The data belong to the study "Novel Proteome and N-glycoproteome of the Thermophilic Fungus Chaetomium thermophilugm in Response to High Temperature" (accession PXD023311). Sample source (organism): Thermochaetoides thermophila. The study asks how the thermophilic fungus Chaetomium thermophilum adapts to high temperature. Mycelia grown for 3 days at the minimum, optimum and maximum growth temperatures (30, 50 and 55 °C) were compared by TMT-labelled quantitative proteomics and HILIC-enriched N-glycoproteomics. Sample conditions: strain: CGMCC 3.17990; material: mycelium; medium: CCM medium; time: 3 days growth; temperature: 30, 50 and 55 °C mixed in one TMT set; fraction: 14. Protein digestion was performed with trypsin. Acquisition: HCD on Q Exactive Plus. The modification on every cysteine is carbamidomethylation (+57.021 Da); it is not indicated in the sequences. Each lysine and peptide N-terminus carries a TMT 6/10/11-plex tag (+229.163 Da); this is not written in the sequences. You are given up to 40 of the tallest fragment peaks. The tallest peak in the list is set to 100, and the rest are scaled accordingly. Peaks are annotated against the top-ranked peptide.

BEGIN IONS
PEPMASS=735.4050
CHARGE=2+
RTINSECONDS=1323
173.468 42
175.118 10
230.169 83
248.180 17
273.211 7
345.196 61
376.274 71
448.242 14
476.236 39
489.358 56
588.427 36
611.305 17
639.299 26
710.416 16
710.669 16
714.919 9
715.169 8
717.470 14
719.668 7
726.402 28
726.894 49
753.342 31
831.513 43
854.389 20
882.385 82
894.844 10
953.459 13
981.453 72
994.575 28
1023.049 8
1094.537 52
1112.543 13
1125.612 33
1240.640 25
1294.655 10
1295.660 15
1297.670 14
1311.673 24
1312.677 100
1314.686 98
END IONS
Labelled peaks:
ion	m/z
y1+	376.274
y2+	489.358
y3+	588.427
y4+	717.470
y5+	831.513
y6+	994.575
y7+	1125.612
b1+	345.196
b2+	476.236
b3+	639.299
b4+	753.342
b5+	882.385
b6+	981.453
b7+	1094.537
a2+	448.242
a3+	611.305
a5+	854.389
a6+	953.459
precursor-H2O++	726.402
precursor-NH3++	726.894
intact tag	230.169
First choice: DMYNEVLK
Confidence in the match: 0.99
PTMs: only the fixed ones
Molecular formula: C60[13C]8H110N12[15N]2O19S
Intensity explained: 66%
Cleavages seen: 7 of 7
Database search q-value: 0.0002
Taxon: Chaetomium thermophilum